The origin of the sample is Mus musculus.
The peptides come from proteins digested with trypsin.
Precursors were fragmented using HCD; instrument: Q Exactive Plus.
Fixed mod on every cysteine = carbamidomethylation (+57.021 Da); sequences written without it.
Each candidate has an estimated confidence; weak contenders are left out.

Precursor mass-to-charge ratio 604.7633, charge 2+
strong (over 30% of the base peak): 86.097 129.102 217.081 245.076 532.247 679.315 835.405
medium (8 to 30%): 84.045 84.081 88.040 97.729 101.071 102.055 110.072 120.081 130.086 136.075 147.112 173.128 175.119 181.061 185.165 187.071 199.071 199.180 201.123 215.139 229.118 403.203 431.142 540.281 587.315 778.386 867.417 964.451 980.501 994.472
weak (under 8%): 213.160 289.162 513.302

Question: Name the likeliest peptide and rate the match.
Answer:
1) DEEGVFENNR	0.99

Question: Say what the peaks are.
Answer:
679.315 y5
217.081 a2
835.405 y7
245.076 b2
532.247 y4
964.451 y8
175.119 y1
102.055 E immonium
120.081 F immonium
403.203 y3
84.045 E-H2O immonium
778.386 y6
431.142 b4
88.040 a1
187.071 EG internal
289.162 y2

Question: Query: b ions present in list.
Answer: b2 and b4.